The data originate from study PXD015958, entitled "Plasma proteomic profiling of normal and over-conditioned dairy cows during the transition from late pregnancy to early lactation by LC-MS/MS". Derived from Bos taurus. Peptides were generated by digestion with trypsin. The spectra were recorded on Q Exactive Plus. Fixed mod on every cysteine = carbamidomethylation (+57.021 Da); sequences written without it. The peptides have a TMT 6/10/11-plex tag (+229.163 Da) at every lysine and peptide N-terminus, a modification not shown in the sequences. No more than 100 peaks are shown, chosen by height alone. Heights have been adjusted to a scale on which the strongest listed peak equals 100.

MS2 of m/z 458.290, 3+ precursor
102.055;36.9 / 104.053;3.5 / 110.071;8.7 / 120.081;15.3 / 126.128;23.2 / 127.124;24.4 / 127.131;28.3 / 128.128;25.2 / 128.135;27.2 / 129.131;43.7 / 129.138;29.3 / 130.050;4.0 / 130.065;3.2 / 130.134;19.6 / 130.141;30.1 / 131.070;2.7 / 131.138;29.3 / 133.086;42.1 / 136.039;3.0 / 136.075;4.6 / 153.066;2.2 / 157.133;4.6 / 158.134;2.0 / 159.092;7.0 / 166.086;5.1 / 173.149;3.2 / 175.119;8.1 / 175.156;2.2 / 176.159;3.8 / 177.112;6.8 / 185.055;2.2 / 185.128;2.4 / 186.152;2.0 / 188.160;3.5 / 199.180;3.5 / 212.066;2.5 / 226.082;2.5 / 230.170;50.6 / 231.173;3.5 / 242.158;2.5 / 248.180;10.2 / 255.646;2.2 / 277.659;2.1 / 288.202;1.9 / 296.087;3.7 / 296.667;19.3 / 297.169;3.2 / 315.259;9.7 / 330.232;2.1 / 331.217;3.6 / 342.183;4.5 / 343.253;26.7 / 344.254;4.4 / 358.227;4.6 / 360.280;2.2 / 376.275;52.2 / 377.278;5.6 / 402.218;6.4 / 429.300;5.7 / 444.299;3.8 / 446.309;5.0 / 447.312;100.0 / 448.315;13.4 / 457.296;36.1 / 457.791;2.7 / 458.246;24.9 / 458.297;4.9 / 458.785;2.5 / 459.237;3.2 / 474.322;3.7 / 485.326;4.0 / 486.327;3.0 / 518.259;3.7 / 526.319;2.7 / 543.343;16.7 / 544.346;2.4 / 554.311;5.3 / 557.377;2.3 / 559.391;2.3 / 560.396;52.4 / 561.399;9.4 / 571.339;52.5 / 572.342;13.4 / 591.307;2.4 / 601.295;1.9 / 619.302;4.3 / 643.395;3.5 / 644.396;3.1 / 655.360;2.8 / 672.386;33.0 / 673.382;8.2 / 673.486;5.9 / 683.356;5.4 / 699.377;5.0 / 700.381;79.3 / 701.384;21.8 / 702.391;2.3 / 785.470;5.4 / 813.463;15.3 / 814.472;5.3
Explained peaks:
mz,ion
376.275,y1
447.312,y2
560.396,y3
673.486,y4
343.253,b1
571.339,b3
700.381,b4
813.463,b5
554.311,b3-NH3
683.356,b4-NH3
315.259,a1
429.300,a2
543.343,a3
672.386,a4
785.470,a5
157.133,LA-CO internal
185.128,LA internal
102.055,immonium E
230.170,cleaved tag
126.128,reporter ion
127.124,reporter ion
127.131,reporter ion
128.128,reporter ion
128.135,reporter ion
129.131,reporter ion
129.138,reporter ion
130.134,reporter ion
130.141,reporter ion
131.138,reporter ion
231.173,cleaved tag isotope
344.254,b1 isotope
377.278,y1 isotope
448.315,y2 isotope
544.346,a3 isotope
561.399,y3 isotope
572.342,b3 isotope
701.384,b4 isotope
702.391,b4 2nd isotope
814.472,b5 isotope
Peptide call: LNNELLAK
Confidence: very high
PTMs: only the fixed ones; Theoretical neutral mass: 1371.8491 Da; Species: Bos taurus; Measured neutral mass: 1371.848 Da